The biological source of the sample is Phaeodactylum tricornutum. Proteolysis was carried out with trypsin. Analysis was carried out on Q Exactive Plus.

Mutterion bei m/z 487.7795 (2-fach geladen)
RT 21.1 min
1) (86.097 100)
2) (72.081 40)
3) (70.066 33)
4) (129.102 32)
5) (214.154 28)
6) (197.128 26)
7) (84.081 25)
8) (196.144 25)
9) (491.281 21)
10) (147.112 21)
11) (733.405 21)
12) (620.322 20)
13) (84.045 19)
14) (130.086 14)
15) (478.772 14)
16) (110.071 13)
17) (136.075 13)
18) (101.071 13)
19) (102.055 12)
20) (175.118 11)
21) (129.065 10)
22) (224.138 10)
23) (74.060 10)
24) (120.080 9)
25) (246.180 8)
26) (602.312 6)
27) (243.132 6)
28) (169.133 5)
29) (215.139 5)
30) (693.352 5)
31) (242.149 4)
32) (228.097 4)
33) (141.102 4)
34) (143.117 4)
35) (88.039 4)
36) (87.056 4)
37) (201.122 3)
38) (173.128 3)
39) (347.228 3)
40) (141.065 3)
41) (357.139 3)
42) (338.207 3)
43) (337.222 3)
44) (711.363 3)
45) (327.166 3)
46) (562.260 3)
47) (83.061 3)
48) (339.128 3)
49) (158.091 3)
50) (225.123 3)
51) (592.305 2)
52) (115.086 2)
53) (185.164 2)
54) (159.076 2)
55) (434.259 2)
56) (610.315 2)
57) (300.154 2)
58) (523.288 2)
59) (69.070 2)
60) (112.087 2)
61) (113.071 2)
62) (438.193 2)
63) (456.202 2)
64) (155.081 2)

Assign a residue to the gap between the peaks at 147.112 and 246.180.
The spacing comes out at 99.068. That corresponds to valine (V), residue mass 99.068.

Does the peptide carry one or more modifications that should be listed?
No reportable modification.

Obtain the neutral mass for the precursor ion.
973.544 Da, from (m/z − 1.00728) × 2.

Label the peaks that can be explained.
72.081 (immonium V), 74.060 (immonium T), 84.045 (immonium E-H2O), 84.081 (immonium K-NH3), 86.097 (immonium L/I), 101.071 (a1), 102.055 (immonium E), 129.102 (y1-H2O), 130.086 (y1-NH3), 147.112 (y1), 173.128 (int TV-CO), 201.122 (int TV), 214.154 (a2), 215.139 (int LE-CO), 224.138 (b2-H2O), 225.123 (b2-NH3), 242.149 (b2), 243.132 (int LE), 246.180 (y2), 300.154 (int LEG), 337.222 (b3-H2O), 338.207 (b3-NH3), 347.228 (y3), 434.259 (y4), 478.772 (precursor-H2O++), 491.281 (y5), 523.288 (b5-H2O), 602.312 (y6-H2O), 610.315 (b6-H2O), 620.322 (y6), 711.363 (b7-H2O), 733.405 (y7)

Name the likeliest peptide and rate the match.
QILEGSTVK [99%]

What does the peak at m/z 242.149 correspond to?
At m/z 242.149 the ion is b2, which denotes the first 2 residues (QI), charge 1+.